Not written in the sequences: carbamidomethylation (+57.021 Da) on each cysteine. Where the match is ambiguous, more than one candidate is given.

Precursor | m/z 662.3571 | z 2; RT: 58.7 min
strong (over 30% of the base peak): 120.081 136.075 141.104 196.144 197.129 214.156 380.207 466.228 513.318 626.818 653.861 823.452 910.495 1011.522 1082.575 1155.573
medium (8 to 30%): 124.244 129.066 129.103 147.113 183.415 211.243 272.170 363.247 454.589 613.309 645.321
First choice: QIATSFYGLAPR
Est. probability: 99%
Lower-ranked matches: none close
Mods: none
Formula: C61H94N16O17
Calculated mass: 1322.6983 Da
Bond coverage: 6 of 11
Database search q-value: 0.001
Source protein: Carboxylic ester hydrolase (AO090023000615, Q2UH24)
Protein positions: 180-191
Measured neutral mass: 1322.700 Da
Interpreted peaks: F immonium at 120.081, Y immonium at 136.075, a2 at 214.156, y2 at 272.170, y5 at 513.318, prec-NH3++ at 653.861, y7 at 823.452, y8 at 910.495, y9 at 1011.522, y10 at 1082.575

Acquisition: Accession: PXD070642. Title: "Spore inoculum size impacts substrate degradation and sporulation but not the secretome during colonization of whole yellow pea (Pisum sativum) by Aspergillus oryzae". Species listed for the study: Lathyrus oleraceus and Aspergillus oryzae RIB40. Proteins were subjected to digestion with trypsin. Mass spectrometer: Orbitrap Exploris 480.